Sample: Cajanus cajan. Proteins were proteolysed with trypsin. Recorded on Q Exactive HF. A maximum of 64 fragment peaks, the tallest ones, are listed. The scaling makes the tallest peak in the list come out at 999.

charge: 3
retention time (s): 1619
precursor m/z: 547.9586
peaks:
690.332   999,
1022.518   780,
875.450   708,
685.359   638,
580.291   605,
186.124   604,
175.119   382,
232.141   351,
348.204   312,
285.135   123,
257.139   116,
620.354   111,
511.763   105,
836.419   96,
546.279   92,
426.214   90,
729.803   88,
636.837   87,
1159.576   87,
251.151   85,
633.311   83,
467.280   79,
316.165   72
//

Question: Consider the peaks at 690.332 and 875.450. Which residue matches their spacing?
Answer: The gap is 185.118, which matches lysine (K) with carbamidomethylation, residue mass 185.116.

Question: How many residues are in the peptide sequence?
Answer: It has 14 residues.

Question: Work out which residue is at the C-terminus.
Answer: Residue: arginine (R).

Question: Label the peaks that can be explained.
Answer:
| m/z | ion |
|---|---|
| 175.119 | y1 |
| 546.279 | y4 |
| 633.311 | y5 |
| 690.332 | y6 |
| 875.450 | y7 |
| 1022.518 | y8 |
| 511.763 | y8^2 |
| 1159.576 | y9 |
| 580.291 | y9^2 |
| 636.837 | y10^2 |
| 685.359 | y11^2 |
| 620.354 | b6 |
| 186.124 | int GK |
| 251.151 | int LH |
| 257.139 | int HF-CO |
| 285.135 | int HF |
| 348.204 | int PLH |

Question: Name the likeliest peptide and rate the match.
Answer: SGKPLHFK(cam)GSSFHR
Chance of being right: 0.90
Also possible: n/a